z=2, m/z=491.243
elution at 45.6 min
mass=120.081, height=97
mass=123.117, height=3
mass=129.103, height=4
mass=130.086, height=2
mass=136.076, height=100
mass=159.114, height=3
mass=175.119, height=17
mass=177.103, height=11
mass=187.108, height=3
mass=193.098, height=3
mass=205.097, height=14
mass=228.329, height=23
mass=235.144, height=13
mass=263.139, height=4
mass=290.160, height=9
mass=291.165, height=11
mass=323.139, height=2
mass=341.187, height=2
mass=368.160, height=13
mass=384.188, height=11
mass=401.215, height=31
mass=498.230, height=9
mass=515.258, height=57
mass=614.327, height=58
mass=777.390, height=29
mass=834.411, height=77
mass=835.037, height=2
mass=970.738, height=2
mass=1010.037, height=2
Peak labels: {"175.119": "y1", "401.215": "y3", "515.258": "y4", "614.327": "y5", "777.390": "y6", "834.411": "y7", "205.097": "b2", "368.160": "b3", "384.188": "y3-NH3", "498.230": "y4-NH3", "177.103": "a2", "235.144": "int. YV-CO", "263.139": "int. YV", "120.081": "imm. F", "136.076": "imm. Y"}
Proposed peptide: FGYVNPER
Confidence: 99%
PTMs: none | Calculated mass: 980.4716 Da | Matched intensity: 89% | Backbone bonds with an ion: 6 of 7 | Measured neutral mass: 980.471 Da

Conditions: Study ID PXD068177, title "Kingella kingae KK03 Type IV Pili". Organism of origin: Kingella kingae PYKK081. Conditions of this sample: strain: KK03; genotype: wild type; material: purified type IV pili; medium: chocolate agar. Enzyme used for proteolysis: trypsin. The instrument used was Orbitrap Exploris 480.